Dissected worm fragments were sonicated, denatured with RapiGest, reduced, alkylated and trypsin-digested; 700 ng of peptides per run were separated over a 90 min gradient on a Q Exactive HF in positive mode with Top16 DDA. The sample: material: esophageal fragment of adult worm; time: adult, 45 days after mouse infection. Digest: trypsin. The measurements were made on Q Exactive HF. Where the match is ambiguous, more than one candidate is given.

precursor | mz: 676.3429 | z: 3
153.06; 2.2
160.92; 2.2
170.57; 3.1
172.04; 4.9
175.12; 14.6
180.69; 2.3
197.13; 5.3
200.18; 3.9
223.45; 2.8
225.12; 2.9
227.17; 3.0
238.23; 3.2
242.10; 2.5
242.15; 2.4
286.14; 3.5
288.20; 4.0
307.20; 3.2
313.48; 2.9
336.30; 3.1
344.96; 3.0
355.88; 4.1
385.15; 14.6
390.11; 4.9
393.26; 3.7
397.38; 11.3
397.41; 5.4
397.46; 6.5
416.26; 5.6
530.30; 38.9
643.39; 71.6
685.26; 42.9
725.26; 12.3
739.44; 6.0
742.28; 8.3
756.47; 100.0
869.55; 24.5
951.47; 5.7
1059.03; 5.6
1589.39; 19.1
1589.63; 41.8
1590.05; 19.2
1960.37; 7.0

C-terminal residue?
The residue is arginine (R).

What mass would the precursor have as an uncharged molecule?
The expression (m/z − 1.00728) × 3 evaluates to 2026.007 Da.

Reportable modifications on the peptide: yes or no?
Yes, this peptide carries cyclisation to pyroglutamate on the N-terminus and carbamidomethylation on C3.

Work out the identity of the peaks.
175.12 → y1 +R
288.20 → y2 +L
416.26 → y3 +Q
530.30 → y4 +N
643.39 → y5 +L
756.47 → y6 +I
869.55 → y7 +I
225.12 → b2 +(pyro)-QL
385.15 → b3 +C(cam)
685.26 → b6 +DNA
742.28 → b7 +G
739.44 → y6-NH3
725.26 → b7-NH3
197.13 → a2
227.17 → internal II
242.15 → internal QL
286.14 → internal GLD
390.11 → internal C(cam)DN

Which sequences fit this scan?
(pyro)-QLC(cam)DNAGLDSTIILNQLR - 99%

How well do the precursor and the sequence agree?
A theoretical m/z of 676.3457 puts the error at -4.2 ppm.

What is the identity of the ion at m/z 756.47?
m/z: 756.47 | Ion: y6 | Description: the last 6 residues (ILNQLR), charge 1+